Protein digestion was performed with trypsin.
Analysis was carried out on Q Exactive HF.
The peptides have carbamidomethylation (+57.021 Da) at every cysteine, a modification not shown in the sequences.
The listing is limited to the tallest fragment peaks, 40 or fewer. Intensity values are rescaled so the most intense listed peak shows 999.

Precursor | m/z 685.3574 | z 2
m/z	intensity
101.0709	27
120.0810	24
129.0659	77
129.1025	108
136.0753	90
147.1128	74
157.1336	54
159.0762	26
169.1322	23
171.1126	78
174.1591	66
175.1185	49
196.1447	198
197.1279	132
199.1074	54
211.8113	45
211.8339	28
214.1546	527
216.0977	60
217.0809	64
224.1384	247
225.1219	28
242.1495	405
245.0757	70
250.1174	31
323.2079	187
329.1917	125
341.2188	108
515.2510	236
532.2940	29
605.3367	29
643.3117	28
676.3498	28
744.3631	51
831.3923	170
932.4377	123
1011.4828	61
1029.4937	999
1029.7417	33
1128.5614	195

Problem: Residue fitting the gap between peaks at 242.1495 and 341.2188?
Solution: The residue matching the gap of 99.0693 is valine (V), residue mass 99.0684.

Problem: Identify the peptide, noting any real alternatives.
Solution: QIVPTSTQGEGPR [0.99]

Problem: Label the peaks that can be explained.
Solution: 1029.4937 is y10; 214.1546 is a2; 242.1495 is b2; 224.1384 is b2-H2O; 515.2510 is y5; 1128.5614 is y11; 323.2079 is b3-H2O; 831.3923 is y8; 197.1279 is int. VP; 329.1917 is y3; 932.4377 is y9; 341.2188 is b3; 171.1126 is int. PT-CO; 1011.4828 is y10-H2O; 199.1074 is int. PT; 744.3631 is y7; 175.1185 is y1; 643.3117 is y6; 676.3498 is precursor-H2O++; 225.1219 is b2-NH3; 101.0709 is a1; 169.1322 is int. VP-CO